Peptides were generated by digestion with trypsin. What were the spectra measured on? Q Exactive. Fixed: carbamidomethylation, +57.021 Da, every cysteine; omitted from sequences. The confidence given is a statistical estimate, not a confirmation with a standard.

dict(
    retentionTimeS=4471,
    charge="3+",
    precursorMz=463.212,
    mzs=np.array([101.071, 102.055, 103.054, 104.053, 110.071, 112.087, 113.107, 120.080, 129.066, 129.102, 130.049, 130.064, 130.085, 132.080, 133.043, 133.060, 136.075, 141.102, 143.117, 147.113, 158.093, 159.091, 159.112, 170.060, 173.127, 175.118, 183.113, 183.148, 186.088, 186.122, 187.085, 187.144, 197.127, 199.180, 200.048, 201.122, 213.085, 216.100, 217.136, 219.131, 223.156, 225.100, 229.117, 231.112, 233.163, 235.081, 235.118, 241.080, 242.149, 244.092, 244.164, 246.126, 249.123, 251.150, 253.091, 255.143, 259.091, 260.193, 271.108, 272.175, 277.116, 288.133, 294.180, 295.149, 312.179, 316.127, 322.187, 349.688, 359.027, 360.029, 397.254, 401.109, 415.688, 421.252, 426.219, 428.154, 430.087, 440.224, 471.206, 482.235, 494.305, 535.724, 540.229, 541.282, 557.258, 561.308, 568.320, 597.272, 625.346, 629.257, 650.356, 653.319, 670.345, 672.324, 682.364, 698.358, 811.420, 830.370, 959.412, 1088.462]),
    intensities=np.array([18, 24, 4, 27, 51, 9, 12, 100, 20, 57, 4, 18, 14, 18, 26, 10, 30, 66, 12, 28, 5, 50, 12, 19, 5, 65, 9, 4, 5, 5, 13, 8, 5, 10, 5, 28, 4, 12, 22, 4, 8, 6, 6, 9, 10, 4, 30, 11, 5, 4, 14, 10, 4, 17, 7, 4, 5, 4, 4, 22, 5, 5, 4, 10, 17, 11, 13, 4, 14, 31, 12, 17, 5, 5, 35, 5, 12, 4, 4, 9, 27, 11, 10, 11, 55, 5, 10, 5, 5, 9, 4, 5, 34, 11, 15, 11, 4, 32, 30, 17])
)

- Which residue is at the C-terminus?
  The residue is arginine (R).

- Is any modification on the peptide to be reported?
  None to report.

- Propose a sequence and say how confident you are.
  1. LWEECLMNHR (prob. 99%)

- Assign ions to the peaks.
  102.055 immonium E | 104.053 immonium M | 110.071 immonium H | 112.087 immonium R-NH3 | 133.043 immonium C(cam) | 158.093 y1-NH3 | 159.091 immonium W | 175.118 y1 | 272.175 a2 | 295.149 y2-NH3 | 312.179 y2 | 415.688 y6(2+) | 426.219 y3 | 471.206 y7-H2O(2+) | 535.724 y8-H2O(2+) | 540.229 y4-NH3 | 557.258 y4 | 629.257 y9-NH3(2+) | 653.319 y5-NH3 | 670.345 y5 | 830.370 y6 | 959.412 y7 | 1088.462 y8

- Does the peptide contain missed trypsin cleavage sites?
  Missed cleavages: none.

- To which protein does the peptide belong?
  ER membrane protein complex subunit 2 (MEDL_30555, A0A8S3SE89), residues 31 to 40.

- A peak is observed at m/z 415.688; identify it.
  The signal at m/z 415.688 is annotated y6(2+): the last 6 residues (CLMNHR), charge 2+.

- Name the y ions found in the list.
  y1, y2, y3, y4, y5, y6, y7 and y8.